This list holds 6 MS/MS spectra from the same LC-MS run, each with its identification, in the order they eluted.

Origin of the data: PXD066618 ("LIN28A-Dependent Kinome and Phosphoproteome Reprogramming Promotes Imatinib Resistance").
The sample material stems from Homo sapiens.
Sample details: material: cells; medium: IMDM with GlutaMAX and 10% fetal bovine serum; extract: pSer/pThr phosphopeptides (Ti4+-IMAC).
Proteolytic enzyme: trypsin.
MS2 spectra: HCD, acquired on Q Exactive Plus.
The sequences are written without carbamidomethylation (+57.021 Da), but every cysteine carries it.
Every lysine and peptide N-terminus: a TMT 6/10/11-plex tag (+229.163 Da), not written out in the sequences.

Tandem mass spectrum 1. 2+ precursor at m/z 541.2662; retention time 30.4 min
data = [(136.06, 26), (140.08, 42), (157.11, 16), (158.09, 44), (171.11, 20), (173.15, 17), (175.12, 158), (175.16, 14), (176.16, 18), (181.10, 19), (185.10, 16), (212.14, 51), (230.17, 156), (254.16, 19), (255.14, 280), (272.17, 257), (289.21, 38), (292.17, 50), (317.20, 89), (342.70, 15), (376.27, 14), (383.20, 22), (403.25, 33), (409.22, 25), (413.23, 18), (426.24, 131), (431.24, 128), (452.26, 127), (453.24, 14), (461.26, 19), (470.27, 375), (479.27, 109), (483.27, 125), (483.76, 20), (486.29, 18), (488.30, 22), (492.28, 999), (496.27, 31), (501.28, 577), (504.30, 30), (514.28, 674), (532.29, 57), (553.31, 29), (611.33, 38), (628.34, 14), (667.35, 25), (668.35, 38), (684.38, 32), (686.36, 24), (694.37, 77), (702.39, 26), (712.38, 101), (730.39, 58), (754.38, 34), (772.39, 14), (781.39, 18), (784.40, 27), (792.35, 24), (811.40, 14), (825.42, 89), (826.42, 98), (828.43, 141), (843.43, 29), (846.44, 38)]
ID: SNT[Phospho]PTPR (good)
Formula: C39[13C]4H74N12[15N]O17P; Backbone bonds with an ion: 5 of 6
Peak identities:
157.11: y1-H2O
158.09: y1-NH3
175.12: y1
230.17: tag ion
254.16: y2-H2O
255.14: y2-NH3
272.17: y2
289.21: a1
317.20: b1
403.25: a2
413.23: b2-H2O
431.24: b2
452.26: y4-H2O
453.24: y4-NH3
470.27: y4
492.28: p-H3PO4²⁺
514.28: b3-H3PO4
553.31: y5-H3PO4
611.33: b4-H3PO4
667.35: y6-H3PO4
712.38: b5-H3PO4
792.35: b5-H2O

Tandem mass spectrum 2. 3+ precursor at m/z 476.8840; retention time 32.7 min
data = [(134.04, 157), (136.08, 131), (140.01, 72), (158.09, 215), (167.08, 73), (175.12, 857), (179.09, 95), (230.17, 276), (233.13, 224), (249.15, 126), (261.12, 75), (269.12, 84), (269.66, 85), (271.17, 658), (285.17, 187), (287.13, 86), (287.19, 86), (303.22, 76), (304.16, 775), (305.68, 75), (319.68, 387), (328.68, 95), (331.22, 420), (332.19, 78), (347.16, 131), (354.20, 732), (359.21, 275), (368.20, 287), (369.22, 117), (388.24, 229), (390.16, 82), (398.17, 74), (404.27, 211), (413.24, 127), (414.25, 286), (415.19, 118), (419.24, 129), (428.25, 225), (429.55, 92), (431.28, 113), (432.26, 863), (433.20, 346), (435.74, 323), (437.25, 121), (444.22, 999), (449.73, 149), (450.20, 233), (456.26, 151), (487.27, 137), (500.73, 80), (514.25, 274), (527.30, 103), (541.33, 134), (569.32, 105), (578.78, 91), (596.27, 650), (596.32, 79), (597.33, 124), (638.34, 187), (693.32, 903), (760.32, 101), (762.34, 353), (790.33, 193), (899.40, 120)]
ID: TTHS[Phospho]PYEER (firm)
Formula: C55[13C]4H91N15[15N]O23P; Backbone bonds with an ion: 8 of 8; From protein: Putative RNA-binding protein 15B (RBM15B, Q8NDT2); Taxon: Homo sapiens
Peak identities:
136.08: imm(Y)
158.09: y1-NH3
175.12: y1
230.17: tag ion
233.13: internal-PY-CO
261.12: internal-PY
285.17: b3²⁺
287.13: y2-NH3
303.22: a1
304.16: y2
319.68: b4-H3PO4²⁺
331.22: b1
347.16: y5²⁺
368.20: b5-H3PO4²⁺
390.16: internal-PYE
404.27: a2
414.25: b2-H2O
415.19: y3-H2O
432.26: b2
433.20: y3
444.22: p-H3PO4³⁺
449.73: b6-H3PO4²⁺
450.20: y7-H3PO4²⁺
500.73: y8-H3PO4²⁺
514.25: b7-H3PO4²⁺
541.33: a3
569.32: b3
578.78: b8-H3PO4²⁺
596.27: y4
638.34: b4-H3PO4
693.32: y5
762.34: y6-H3PO4
899.40: y7-H3PO4

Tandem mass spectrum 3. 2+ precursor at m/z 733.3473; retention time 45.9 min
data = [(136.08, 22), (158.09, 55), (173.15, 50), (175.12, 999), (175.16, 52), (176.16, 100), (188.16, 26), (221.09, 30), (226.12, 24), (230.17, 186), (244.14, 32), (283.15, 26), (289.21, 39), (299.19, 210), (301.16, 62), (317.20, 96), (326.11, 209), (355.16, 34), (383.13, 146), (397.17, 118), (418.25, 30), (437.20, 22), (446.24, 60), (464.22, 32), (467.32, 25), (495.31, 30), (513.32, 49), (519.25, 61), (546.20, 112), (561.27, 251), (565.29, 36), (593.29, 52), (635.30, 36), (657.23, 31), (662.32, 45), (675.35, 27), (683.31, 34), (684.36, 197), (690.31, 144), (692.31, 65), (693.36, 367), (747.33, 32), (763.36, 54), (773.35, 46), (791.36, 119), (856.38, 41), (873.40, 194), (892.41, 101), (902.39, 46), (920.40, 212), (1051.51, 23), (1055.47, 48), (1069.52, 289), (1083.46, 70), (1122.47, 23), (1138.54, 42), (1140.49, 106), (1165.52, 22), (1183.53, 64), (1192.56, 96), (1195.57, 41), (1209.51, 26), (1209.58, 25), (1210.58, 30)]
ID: S[Phospho]PVPQESQER (good)
Formula: C55[13C]4H98N16[15N]O24P; Backbone bonds with an ion: 4 of 9; From protein: Zinc finger protein with KRAB and SCAN domains 8 (ZKSCAN8, Q15776); Taxon: Homo sapiens
Peak identities:
158.09: y1-NH3
175.12: y1
230.17: tag ion
355.16: internal-PQE
397.17: b1
437.20: y7²⁺
495.31: b3-H3PO4
519.25: y4
565.29: a3
593.29: b3
684.36: p-H3PO4²⁺
856.38: y7-NH3
873.40: y7
1051.51: y9-H2O
1069.52: y9

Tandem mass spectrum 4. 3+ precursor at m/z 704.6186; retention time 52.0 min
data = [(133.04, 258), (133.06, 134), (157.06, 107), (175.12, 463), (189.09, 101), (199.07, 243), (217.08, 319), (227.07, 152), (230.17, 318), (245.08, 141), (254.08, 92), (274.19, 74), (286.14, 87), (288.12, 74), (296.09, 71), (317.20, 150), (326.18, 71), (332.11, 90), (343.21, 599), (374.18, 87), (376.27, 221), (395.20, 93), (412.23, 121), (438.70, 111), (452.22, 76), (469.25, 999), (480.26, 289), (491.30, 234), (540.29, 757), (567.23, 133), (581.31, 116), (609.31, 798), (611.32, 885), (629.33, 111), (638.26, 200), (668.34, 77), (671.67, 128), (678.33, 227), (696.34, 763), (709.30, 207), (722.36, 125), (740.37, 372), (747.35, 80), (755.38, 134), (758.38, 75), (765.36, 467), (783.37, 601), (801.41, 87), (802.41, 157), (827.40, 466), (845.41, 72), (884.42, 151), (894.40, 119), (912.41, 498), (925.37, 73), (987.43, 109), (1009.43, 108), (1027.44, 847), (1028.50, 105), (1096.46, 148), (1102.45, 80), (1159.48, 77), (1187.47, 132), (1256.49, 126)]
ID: SYESSEDCSEAAGS[Phospho]PAR (firm)
Formula: C78[13C]4H128N22[15N]O38PS; Backbone bonds with an ion: 13 of 16; From protein: RNA demethylase ALKBH5 (ALKBH5, Q6P6C2); Taxon: Homo sapiens
Peak identities:
133.04: imm(C(cam))
175.12: y1
189.09: internal-ES-CO
199.07: internal-ES-H2O
217.08: internal-ES
227.07: internal-ED-H2O
230.17: tag ion
245.08: internal-ED
288.12: internal-SEA
317.20: b1
326.18: y3-NH3
332.11: internal-SED
343.21: y3
412.23: y4-H3PO4
469.25: y5-H3PO4
480.26: b2
540.29: y6-H3PO4
567.23: y5
581.31: a3
609.31: b3
611.32: y7-H3PO4
638.26: y6
668.34: a4
678.33: b4-H2O
696.34: b4
709.30: y7
740.37: y8-H3PO4
755.38: a5
765.36: b5-H2O
783.37: b5
827.40: y9-H3PO4
884.42: a6
894.40: b6-H2O
912.41: b6
925.37: y9
987.43: y10-H3PO4
1009.43: b7-H2O
1027.44: b7
1102.45: y11-H3PO4
1159.48: a8
1187.47: b8
1256.49: b9-H2O

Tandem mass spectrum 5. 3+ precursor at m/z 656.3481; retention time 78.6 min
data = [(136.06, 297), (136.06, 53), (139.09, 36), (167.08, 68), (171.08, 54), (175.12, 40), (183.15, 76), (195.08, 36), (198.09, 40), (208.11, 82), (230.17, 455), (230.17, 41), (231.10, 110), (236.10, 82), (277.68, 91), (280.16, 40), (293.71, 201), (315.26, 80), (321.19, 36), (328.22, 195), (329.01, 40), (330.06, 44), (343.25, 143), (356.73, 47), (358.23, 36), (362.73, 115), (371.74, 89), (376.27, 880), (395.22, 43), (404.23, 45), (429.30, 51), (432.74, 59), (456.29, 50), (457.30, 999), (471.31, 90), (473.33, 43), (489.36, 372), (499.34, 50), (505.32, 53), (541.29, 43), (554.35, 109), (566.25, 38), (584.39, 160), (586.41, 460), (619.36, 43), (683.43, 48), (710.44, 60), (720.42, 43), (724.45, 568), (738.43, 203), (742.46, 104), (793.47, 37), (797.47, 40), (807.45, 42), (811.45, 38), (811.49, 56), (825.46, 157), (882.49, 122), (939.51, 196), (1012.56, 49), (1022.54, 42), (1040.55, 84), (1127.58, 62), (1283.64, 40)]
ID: INPPSSGGTSSS[Phospho]PIK (good)
Formula: C76[13C]8H142N19[15N]2O30P; Backbone bonds with an ion: 12 of 14; From protein: POU domain, class 2, transcription factor 1 (POU2F1, P14859); Taxon: Homo sapiens
Peak identities:
230.17: tag ion
293.71: y3²⁺
315.26: a1
328.22: y4-H3PO4²⁺
343.25: b1
371.74: y5-H3PO4²⁺
376.27: y1
429.30: a2
457.30: b2
489.36: y2
554.35: b3
586.41: y3
710.44: a5
720.42: b5-H2O
738.43: b5
742.46: y5-H3PO4
797.47: a6
807.45: b6-H2O
825.46: b6
882.49: b7
939.51: b8
1012.56: a9
1022.54: b9-H2O
1040.55: b9
1127.58: b10
1283.64: b12-H3PO4

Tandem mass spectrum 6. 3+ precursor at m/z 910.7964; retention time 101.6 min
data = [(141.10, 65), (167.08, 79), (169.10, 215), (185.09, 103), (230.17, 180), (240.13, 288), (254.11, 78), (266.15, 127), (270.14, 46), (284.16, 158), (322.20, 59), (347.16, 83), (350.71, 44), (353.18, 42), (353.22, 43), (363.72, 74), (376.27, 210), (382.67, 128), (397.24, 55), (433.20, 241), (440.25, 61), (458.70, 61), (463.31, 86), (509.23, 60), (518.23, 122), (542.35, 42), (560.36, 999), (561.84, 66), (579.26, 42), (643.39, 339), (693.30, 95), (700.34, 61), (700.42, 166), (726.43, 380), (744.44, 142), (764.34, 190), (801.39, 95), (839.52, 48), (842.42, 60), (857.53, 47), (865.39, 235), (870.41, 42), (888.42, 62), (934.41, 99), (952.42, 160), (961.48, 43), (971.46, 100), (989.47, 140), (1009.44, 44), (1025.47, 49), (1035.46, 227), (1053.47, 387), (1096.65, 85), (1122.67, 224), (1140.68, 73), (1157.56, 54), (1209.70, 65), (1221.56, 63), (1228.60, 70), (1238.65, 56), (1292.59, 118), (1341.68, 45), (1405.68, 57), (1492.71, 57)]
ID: DSM[Oxidation]NATSTPAALSPSVLTT[Phospho]PSK (firm)
Formula: C107[13C]8H195N26[15N]2O43PS; Backbone bonds with an ion: 14 of 21; From protein: Protein HIRA (HIRA, P54198); Taxon: Homo sapiens
Peak identities:
141.10: internal-PA-CO
167.08: internal-SP-H2O
169.10: internal-PA
185.09: internal-SP
230.17: tag ion
240.13: internal-PAA
266.15: internal-PSV-H2O
270.14: internal-TPA
284.16: internal-PSV
322.20: y4-H3PO4²⁺
353.22: internal-PAAL
376.27: y1
397.24: internal-PSVL
440.25: internal-PAALS
463.31: y2
542.35: y3-H2O
560.36: y3
579.26: b3
643.39: y4-H3PO4
693.30: b4
700.34: b5-CH4SO
744.44: y5-H3PO4
764.34: b5
801.39: b6-CH4SO
842.42: y5
857.53: y6-H3PO4
865.39: b6
888.42: b7-CH4SO
934.41: b7-H2O
952.42: b7
989.47: b8-CH4SO
1025.47: a8
1035.46: b8-H2O
1053.47: b8
1140.68: y9-H3PO4
1157.56: b10-CH4SO
1221.56: b10
1228.60: b11-CH4SO
1238.65: y9
1292.59: b11
1341.68: b12-CH4SO
1405.68: b12
1492.71: b13